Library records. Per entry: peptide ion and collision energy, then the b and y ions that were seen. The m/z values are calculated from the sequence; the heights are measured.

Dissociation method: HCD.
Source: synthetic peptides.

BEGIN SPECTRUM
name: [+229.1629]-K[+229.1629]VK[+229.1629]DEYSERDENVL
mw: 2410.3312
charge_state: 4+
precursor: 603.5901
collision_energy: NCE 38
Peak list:
132.102   22 [y1]
231.170   6 [y2]
294.218   7 [b1^2]
343.752   3 [b2^2]
348.590   5 [b3^3]
386.932   76 [b4^3]
429.946   14 [b5^3]
484.301   6 [b6^3]
513.311   5 [b7^3]
522.381   2 [b3^2]
556.326   8 [b8^3]
579.894   15 [b4^2]
587.428   3 [b1]
608.359   3 [b9^3]
644.416   4 [b5^2]
646.701   14 [b10^3]
689.716   17 [b11^3]
725.947   2 [b6^2]
727.730   100 [b12^3]
745.384   2 [y6]
760.753   7 [b13^3]
833.985   3 [b8^2]
863.428   2 [y12^2]
912.962   2 [y13^2]
1124.522   3 [y9]
1253.564   8 [y10]
END SPECTRUM

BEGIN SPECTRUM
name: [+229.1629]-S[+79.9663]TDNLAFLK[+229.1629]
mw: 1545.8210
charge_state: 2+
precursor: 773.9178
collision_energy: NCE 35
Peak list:
376.276   100 [y1]
397.169   30 [b1]
489.360   54 [y2]
613.243   27 [b3]
636.428   53 [y3]
707.465   55 [y4]
727.286   15 [b4]
820.549   16 [y5]
840.370   11 [b5]
911.407   9 [b6]
934.592   37 [y6]
1049.619   7 [y7]
1058.476   5 [b7]
1150.667   12 [y8]
1171.560   2 [b8]
END SPECTRUM

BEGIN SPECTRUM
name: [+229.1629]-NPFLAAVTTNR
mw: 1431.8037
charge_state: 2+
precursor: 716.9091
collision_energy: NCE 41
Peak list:
175.119   43 [y1]
289.162   9 [y2]
344.213   100 [b1]
390.210   7 [y3]
441.266   13 [b2]
491.257   8 [y4]
588.334   31 [b3]
590.326   8 [y5]
661.363   14 [y6]
701.418   30 [b4]
732.400   21 [y7]
772.456   34 [b5]
843.493   30 [b6]
845.484   21 [y8]
942.561   6 [b7]
992.552   10 [y9]
1089.605   51 [y10]
1258.699   7 [b10]
END SPECTRUM

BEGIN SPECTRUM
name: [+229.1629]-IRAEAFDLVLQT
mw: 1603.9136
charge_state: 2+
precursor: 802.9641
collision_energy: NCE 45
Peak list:
120.066   4 [y1]
248.124   1 [y2]
343.254   4 [b1]
459.274   5 [b6^2]
499.355   3 [b2]
516.787   100 [b7^2]
573.329   6 [b8^2]
699.435   4 [b4]
770.472   2 [b5]
917.541   2 [b6]
1032.568   45 [b7]
1145.652   4 [b8]
1244.720   1 [b9]
END SPECTRUM

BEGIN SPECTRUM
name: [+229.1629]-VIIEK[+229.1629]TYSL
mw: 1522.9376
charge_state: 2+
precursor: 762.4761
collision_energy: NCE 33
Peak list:
219.134   2 [y2]
329.239   100 [b1]
442.323   56 [b2]
521.357   36 [b5^2]
555.407   25 [b3]
571.881   50 [b6^2]
653.413   88 [b7^2]
684.449   24 [b4]
696.929   66 [b8^2]
840.503   20 [y5]
969.545   18 [y6]
1082.630   26 [y7]
1195.714   38 [y8]
END SPECTRUM

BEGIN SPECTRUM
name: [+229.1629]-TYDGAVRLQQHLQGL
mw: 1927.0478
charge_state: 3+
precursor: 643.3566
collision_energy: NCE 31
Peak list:
132.102   7 [y1]
189.123   3 [y2]
317.182   14 [y3]
331.218   2 [b1]
430.266   4 [y4]
496.772   5 [b7^2]
553.314   1 [b8^2]
567.325   5 [y5]
609.308   18 [b3]
617.343   12 [b9^2]
660.381   8 [y12^2]
681.372   60 [b10^2]
695.383   1 [y6]
737.367   4 [b5]
749.902   100 [b11^2]
806.444   49 [b12^2]
836.435   1 [b6]
870.473   2 [b13^2]
END SPECTRUM